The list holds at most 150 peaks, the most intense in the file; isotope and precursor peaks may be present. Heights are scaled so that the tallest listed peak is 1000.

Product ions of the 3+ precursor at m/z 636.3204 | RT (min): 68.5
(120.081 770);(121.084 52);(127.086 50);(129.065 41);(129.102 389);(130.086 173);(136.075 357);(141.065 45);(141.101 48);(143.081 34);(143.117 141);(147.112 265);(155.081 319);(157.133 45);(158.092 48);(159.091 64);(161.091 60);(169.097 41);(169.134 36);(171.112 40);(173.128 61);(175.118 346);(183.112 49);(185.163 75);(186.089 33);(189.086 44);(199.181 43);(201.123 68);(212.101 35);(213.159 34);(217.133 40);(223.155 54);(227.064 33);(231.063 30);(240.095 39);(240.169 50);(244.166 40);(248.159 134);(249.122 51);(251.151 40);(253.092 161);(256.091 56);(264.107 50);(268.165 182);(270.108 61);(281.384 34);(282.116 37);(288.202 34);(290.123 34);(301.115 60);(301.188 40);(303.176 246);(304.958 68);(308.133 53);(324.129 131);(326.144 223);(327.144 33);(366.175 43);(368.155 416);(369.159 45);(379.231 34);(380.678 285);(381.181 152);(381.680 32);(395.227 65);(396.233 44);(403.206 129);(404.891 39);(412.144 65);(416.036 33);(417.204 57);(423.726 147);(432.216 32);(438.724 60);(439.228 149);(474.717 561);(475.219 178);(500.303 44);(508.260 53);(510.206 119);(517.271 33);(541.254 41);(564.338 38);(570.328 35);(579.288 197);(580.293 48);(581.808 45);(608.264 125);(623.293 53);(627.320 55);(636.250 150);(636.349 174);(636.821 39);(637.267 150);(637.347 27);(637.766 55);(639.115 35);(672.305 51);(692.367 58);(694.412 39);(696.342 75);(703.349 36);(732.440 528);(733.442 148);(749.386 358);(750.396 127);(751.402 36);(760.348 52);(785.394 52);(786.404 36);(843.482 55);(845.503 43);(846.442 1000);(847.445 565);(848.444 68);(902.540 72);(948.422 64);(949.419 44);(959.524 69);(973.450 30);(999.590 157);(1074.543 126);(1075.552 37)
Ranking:
1. STHIWAHDLPGLFEQR: 0.99
Formula: C87H127N25O24; Theoretical neutral mass: 1905.9486 Da; Mass error: -4.8 ppm; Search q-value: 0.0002; Protein: Mitogen-activated protein kinase kinase kinase kinase 2 (Map4k2, Q61161); Residues: 548-563; Order not fixed by the main ion series: S1-T2, W5-A6
Interpreted peaks: Imm-F 120.081 | Imm-F isotope 121.084 | int(PG-28) 127.086 | int(GL-28) 143.117 | int(PG) 155.081 | y1-17 158.092 | Imm-W 159.091 | a2 161.091 | int(GL) 171.112 | y1 175.118 | b2 189.086 | int(HI-28) 223.155 | int(HI) 251.151 | int(HD) 253.092 | int(LPG) 268.165 | y2 303.176 | b3-18 308.133 | int(AHD) 324.129 | b3 326.144 | b3 isotope 327.144 | int(HDL) 366.175 | b7(2+) 417.204 | y7(2+) 423.726 | y3 432.216 | b4 439.228 | b8(2+) 474.717 | b8(2+) isotope 475.219 | int(HIWA) 508.260 | int(WAHD) 510.206 | y4 579.288 | y4 isotope 580.293 | y5 692.367 | b6 696.342 | y6 749.386 | y6 isotope 750.396 | y6 2nd isotope 751.402 | y7 846.442 | y7 isotope 847.445 | y7 2nd isotope 848.444 | b8 948.422 | b8 isotope 949.419 | y8 959.524 | y9 1074.543 | y9 isotope 1075.552

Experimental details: Species: Mus musculus. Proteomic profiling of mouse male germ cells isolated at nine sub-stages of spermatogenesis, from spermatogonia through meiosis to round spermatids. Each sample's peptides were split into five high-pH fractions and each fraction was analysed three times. The sample: material: male germ cells; fraction: fraction 3. The enzyme used for digestion was trypsin. Acquisition: HCD on Q Exactive HF.